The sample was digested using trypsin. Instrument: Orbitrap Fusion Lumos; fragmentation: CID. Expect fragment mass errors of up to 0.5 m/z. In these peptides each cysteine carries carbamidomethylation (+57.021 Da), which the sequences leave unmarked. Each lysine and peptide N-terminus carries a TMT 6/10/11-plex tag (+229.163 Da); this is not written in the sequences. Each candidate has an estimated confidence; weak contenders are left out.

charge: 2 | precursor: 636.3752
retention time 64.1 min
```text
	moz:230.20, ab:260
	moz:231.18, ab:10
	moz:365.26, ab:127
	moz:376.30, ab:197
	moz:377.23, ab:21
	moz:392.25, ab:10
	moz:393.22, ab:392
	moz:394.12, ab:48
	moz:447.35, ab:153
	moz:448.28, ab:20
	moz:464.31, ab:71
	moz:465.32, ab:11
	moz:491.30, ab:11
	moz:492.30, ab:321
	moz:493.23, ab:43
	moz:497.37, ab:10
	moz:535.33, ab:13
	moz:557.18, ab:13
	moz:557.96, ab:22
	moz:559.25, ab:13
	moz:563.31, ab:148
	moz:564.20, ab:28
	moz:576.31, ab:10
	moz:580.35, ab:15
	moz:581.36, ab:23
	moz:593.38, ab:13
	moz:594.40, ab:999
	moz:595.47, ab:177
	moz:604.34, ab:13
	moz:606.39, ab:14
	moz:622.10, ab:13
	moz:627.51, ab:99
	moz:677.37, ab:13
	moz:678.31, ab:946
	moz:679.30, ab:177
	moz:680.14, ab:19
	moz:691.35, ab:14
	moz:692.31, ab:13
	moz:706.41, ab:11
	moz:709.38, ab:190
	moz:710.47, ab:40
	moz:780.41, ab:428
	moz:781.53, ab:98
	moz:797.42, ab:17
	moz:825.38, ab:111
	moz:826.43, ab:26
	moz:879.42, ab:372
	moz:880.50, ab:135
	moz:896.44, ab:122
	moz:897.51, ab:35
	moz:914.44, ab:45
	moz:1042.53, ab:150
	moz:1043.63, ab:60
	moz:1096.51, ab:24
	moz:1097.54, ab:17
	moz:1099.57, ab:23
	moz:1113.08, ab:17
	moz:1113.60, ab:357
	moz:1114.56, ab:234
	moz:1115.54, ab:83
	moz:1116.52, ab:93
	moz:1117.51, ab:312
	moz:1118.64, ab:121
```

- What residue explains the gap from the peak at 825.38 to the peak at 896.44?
  The residue mass of alanine (A) is 71.04, which matches the gap of 71.06.

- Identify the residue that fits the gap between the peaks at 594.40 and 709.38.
  The peaks are 114.98 apart, matching aspartate (D) with residue mass 115.03.

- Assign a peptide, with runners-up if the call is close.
  YVADFAK
Match confidence: very strong, 99%
Alternative assignments: none found

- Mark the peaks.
  376.30 y1 | 447.35 y2 | 594.40 y3 | 709.38 y4 | 780.41 y5 | 879.42 y6 | 393.22 b1 | 492.30 b2 | 563.31 b3 | 678.31 b4 | 825.38 b5 | 896.44 b6 | 365.26 a1 | 464.31 a2 | 627.51 p-H2O^2 | 377.23 y1 13C | 394.12 b1 13C | 448.28 y2 13C | 493.23 b2 13C | 564.20 b3 13C | 595.47 y3 13C | 679.30 b4 13C | 710.47 y4 13C | 781.53 y5 13C | 826.43 b5 13C | 880.50 y6 13C | 897.51 b6 13C